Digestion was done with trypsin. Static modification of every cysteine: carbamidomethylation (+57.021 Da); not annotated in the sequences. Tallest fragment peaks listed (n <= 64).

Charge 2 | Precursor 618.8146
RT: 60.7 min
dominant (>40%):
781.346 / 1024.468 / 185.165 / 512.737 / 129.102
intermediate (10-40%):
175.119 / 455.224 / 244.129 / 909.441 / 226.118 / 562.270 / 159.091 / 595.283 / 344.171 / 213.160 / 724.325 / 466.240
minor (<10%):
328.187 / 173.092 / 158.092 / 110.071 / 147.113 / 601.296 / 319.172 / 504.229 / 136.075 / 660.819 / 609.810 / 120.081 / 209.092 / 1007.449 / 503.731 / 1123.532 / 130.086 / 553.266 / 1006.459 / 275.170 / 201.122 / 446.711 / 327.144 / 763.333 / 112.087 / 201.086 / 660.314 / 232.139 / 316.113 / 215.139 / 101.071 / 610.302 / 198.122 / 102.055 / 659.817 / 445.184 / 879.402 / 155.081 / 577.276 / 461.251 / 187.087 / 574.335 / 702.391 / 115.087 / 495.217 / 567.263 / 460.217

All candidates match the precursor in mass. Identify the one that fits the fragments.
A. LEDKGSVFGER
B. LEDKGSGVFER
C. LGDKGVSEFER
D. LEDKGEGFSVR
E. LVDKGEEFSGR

Choose E, LVDKGEEFSGR. Matched b and y ions per candidate: 3 for A, 4 for B, 3 for C, 3 for D and 15 for E.

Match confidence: confident, 99%
Assignments: 102.055 imm E | 112.087 imm R-NH3 | 120.081 imm F | 158.092 y1-NH3 | 175.119 y1 | 185.165 a2 | 213.160 b2 | 232.139 y2 | 244.129 internal-DK | 316.113 internal-GEE | 319.172 y3 | 328.187 b3 | 446.711 y8-NH3^2+ | 455.224 y8^2+ | 466.240 y4 | 503.731 y9-H2O^2+ | 504.229 y9-NH3^2+ | 512.737 y9^2+ | 553.266 y10-H2O^2+ | 562.270 y10^2+ | 577.276 y5-H2O | 595.283 y5 | 609.810 parent-H2O^2+ | 610.302 parent-NH3^2+ | 724.325 y6 | 763.333 y7-H2O | 781.346 y7 | 909.441 y8 | 1006.459 y9-H2O | 1007.449 y9-NH3 | 1024.468 y9 | 1123.532 y10